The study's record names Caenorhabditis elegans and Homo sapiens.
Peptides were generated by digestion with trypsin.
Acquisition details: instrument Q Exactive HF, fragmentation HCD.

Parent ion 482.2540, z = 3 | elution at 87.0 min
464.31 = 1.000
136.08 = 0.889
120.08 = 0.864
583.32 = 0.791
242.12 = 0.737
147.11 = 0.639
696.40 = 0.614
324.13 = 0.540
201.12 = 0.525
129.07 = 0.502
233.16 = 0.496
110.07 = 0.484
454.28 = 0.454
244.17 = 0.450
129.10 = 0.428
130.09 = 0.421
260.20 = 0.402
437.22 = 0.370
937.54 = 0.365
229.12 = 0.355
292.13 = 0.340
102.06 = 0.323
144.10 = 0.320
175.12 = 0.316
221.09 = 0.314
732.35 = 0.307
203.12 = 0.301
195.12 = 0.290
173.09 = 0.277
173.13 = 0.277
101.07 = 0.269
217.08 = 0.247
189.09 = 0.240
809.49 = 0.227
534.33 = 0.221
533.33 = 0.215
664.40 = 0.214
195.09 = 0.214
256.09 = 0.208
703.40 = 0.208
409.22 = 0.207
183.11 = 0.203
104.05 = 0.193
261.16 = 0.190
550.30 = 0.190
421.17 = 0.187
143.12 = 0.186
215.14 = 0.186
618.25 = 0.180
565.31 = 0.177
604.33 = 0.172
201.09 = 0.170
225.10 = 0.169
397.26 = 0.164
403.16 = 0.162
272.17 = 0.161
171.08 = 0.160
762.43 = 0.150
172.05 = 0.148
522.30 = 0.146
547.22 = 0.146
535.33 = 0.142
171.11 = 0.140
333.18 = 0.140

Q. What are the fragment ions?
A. a2 (101.07); immonium E (102.06); immonium H (110.07); b2 (129.07); y1-H2O (129.10); y1-NH3 (130.09); immonium Y (136.08); y1 (147.11); y2 (260.20); int YGA (292.13); int EGH (324.13); y3 (397.26); int EYGA (421.17); int IEGH (437.22); y4 (454.28); b6-H2O (547.22); y5-H2O (565.31); y5 (583.32); b7-H2O (618.25); y6 (696.40); y7 (809.49); y9 (937.54)

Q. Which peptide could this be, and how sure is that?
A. AGSEYGALIEGHIK, 99%

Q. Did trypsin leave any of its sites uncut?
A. None present.

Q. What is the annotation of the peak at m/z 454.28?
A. The ion observed at m/z 454.28 is y4. It represents the last 4 residues (GHIK), charge 1+.

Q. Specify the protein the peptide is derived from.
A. UMP-CMP kinase 1 (C29F7.3, O17622, Caenorhabditis elegans), residues 44 to 57.